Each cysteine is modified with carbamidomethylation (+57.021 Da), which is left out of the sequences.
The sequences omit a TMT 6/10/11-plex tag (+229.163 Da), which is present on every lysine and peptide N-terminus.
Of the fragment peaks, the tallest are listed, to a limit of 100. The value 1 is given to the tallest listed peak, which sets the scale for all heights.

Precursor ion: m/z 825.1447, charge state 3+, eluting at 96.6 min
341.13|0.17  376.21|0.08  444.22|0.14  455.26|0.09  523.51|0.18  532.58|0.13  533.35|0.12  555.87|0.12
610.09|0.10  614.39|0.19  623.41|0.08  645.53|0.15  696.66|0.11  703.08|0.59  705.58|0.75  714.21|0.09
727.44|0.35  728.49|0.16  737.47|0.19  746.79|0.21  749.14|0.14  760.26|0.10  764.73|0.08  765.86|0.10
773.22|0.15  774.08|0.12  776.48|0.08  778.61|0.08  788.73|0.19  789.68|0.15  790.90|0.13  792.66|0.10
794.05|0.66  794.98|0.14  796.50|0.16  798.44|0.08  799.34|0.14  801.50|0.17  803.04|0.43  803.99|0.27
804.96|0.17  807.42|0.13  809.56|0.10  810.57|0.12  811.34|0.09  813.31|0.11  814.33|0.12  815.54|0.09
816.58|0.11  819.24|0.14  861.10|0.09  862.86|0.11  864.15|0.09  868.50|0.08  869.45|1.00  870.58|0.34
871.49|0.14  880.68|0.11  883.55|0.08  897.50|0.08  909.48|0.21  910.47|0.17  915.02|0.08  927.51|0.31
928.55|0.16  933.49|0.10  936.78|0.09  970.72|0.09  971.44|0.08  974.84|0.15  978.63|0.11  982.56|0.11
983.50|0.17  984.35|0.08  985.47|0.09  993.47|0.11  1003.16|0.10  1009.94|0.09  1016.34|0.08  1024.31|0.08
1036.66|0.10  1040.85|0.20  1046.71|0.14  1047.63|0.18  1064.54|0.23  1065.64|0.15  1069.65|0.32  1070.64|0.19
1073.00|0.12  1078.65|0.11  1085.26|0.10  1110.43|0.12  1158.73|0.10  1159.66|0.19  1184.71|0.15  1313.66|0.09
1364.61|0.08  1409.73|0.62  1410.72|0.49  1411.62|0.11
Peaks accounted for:
mz,ion
869.45,y_8
982.56,y_9
1069.65,y_10
1184.71,y_11
1409.73,y_14
705.58,y_14 2+
1073.00,y_21 2+
444.22,b_2
614.39,b_4
727.44,b_5
927.51,b_7
645.53,b_11 2+
703.08,b_12 2+
803.04,b_14 2+
936.78,b_17 2+
993.47,b_18 2+
909.48,b_7-H2O
794.05,b_14-H2O 2+
798.44,a_6
728.49,b_5 iso1
870.58,y_8 iso1
928.55,b_7 iso1
1070.64,y_10 iso1
1410.72,y_14 iso1
Proposed peptide: VDAVLVTHPGADSLPGLNSLLR (confident, 99%)
Calculated monoisotopic mass: 2472.3903 Da | Precursor mass error: +8.9 ppm | Cleavages seen: 12 of 21 | From protein: Microtubule-associated protein 1S (MAP1S, Q66K74) | Taxon: Homo sapiens | Precursor neutral mass: 2472.412 Da

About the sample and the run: The sample under study is from Homo sapiens. FFPE deparaffinisation, heat lysis, FASP trypsin digestion, TMT 11-plex labelling with pooled reference (131C), high-pH reversed-phase fractionation into 10 fractions, nanoLC on C18 50 cm, Orbitrap Fusion Lumos SPS-MS3. The sample: material: formalin-fixed paraffin-embedded tumour tissue; clinical group: soft tissue sarcoma; mixed: 10 sarcoma patient samples plus pooled reference; fraction: high-pH fraction 05. The protease here was trypsin. The instrument was Orbitrap Fusion Lumos, and the fragmentation method was CID. Expect fragment mass errors of up to 0.5 m/z.